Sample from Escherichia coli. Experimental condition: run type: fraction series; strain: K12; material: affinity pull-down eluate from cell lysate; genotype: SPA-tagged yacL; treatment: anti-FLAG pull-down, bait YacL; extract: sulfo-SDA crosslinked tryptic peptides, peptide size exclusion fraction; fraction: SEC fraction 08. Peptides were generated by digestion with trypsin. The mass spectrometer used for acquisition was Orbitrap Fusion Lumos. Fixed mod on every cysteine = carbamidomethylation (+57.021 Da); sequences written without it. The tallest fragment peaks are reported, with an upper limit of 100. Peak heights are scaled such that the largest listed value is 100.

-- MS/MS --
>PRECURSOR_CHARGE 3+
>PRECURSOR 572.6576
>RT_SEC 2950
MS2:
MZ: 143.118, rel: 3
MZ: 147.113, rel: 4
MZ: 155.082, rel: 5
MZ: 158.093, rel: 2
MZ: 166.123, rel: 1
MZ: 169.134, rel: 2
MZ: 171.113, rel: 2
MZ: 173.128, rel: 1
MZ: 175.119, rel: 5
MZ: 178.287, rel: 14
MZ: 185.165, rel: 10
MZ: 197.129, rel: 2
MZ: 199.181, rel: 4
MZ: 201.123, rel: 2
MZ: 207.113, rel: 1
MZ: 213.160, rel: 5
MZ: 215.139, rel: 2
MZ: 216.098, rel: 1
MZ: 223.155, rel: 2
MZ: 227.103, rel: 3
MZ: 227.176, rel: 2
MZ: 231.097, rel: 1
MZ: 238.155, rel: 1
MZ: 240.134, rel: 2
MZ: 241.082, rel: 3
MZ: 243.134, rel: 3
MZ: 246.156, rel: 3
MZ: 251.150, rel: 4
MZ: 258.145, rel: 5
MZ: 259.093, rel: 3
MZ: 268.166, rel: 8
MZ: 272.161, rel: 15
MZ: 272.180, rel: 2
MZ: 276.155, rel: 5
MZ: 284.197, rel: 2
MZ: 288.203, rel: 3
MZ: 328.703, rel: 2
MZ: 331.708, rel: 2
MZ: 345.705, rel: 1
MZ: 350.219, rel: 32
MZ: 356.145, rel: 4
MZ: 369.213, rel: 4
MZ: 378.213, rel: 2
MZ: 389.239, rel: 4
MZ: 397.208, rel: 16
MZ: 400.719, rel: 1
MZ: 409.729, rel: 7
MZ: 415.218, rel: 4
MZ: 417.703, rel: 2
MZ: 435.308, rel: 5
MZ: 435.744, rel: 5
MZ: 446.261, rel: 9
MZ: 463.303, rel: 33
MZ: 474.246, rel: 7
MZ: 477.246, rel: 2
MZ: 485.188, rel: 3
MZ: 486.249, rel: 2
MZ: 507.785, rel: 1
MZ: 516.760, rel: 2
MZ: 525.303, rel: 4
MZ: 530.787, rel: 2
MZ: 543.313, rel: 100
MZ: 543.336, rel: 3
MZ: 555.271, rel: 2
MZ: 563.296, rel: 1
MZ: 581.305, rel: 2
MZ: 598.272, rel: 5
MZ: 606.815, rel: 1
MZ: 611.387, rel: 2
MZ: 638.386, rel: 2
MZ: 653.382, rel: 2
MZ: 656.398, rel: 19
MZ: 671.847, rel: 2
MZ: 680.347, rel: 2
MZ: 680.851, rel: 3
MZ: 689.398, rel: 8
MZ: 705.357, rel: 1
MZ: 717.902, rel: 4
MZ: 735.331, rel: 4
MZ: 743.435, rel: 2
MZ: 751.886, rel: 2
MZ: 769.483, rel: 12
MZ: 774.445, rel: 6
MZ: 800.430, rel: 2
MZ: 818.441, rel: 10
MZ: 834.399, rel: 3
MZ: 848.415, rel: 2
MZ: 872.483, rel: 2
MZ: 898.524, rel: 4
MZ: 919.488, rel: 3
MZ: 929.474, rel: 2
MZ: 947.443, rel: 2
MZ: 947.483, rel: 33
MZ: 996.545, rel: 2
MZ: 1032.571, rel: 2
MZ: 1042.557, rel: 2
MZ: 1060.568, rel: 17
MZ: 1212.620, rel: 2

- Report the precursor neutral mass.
  Neutral mass: 1714.951 Da; formula: (m/z − 1.00728) × 3.

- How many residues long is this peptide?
  A total of 15 residues.

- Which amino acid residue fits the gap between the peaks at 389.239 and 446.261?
  The difference is 57.022, which corresponds to glycine (G), residue mass 57.021.

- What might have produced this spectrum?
  LVHIPEEELLPGLEK [0.99]

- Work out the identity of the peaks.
  y(5): 543.313
b(4): 463.303
b(8): 947.483
b(3): 350.219
y(6): 656.398
b(9): 1060.568
PGLE internal: 397.208
y(5)++: 272.161
y(7): 769.483
b(7): 818.441
a(2): 185.165
y(4): 446.261
LPG internal: 268.166
b(6): 689.398
b(8)++: 474.246
y(2): 276.155
a(4): 435.308
PEEEL internal: 598.272
PG internal: 155.082
y(2)-H2O: 258.145
b(2): 213.160
LL-CO internal: 199.181
y(1): 147.113
HI internal: 251.150
y(5)-H2O: 525.303
y(8): 898.524
PEE internal: 356.145
y(3): 389.239
PE internal: 227.103
EL internal: 243.134
PEEE internal: 485.188
GL-CO internal: 143.118
EE-H2O internal: 241.082
a(8): 919.488
EE internal: 259.093
HI-CO internal: 223.155
EL-CO internal: 215.139
y(6)-H2O: 638.386
b(8)-H2O: 929.474
GL internal: 171.113
b(9)-H2O: 1042.557
LL internal: 227.176
y(6)++: 328.703
HIPE internal: 477.246
a(9): 1032.571
b(7)-H2O: 800.430
b(9)++: 530.787
EE-CO internal: 231.097
b(7)-H2O++: 400.719

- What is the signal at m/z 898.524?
  Identity of m/z 898.524: y(8) - the last 8 residues (ELLPGLEK), charge 1+.

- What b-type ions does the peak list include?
  b2, b3, b4, b6, b7, b8 and b9.

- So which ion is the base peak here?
  m/z 543.313: y(5), the last 5 residues (PGLEK), charge 1+.

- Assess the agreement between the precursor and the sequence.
  Theoretical m/z 572.6575; mass error +0.3 ppm.